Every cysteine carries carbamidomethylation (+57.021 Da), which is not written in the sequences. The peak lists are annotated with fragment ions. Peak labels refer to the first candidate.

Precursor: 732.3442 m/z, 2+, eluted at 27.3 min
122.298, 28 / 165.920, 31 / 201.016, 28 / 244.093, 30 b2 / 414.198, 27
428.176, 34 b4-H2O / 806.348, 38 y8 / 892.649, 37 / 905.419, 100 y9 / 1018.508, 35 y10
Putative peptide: ENTTIVEGAGDTEK
Chance of being right: 90%
Competing matches: n/a
Mods: none
Formula: C59H98N16O27
Calculated monoisotopic mass: 1462.6787 Da
Bonds covered: 4 of 13
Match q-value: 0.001
Neutral mass: 1462.674 Da
Order taken from the database: E1-N2, E7-K14

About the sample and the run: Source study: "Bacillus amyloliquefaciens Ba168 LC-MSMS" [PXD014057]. Organism of origin: Bacillus amyloliquefaciens. Culture supernatant proteins precipitated with ammonium sulfate, FASP digestion with trypsin, C18 desalting; nanoLC-MS/MS on C18 (60 min gradient) with Q Exactive, positive mode, data-dependent top10 HCD. Experimental condition: strain: Ba168 (CGMCC 6462); material: culture supernatant proteins; medium: inorganic nitrogen medium (glucose, ammonium sulfate); time: 72 h; extract: ammonium sulfate precipitate, tryptic digest. The enzyme used for digestion was trypsin. The measurements were made on Q Exactive.